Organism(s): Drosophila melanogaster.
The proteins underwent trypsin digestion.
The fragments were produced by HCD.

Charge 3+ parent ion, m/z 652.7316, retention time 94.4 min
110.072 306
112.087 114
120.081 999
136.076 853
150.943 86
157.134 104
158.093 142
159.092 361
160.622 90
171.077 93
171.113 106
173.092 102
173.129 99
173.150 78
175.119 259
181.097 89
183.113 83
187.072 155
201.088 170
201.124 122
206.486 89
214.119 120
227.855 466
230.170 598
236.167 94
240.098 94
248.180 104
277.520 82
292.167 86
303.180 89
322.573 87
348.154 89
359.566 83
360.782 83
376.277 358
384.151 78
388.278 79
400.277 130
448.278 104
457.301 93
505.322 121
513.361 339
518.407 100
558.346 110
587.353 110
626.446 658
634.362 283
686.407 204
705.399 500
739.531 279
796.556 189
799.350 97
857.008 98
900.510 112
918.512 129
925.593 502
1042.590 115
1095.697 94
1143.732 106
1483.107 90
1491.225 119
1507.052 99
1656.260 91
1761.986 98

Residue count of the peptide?
15 amino acid residues.

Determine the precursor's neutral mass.
1955.173 Da, where the mass equals 3 times (m/z − 1.00728).

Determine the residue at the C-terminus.
K, lysine.

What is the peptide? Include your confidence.
1. [+229.1629]-GIILIGEIGGVAEEK[+229.1629] | confident

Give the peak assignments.
int GGV	214.119
tag ion	230.170
y1	376.277
b2	400.277
y2	505.322
b3	513.361
b4	626.446
y3	634.362
y4	705.399
b5	739.531
b6	796.556
y7	918.512
b7	925.593
b9	1095.697

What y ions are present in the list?
y1, y2, y3, y4 and y7.

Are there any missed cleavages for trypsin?
Zero missed sites.

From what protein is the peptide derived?
Succinate--CoA ligase [ADP/GDP-forming] subunit alpha, mitochondrial (Scsalpha1, Q94522), residues 233 to 247.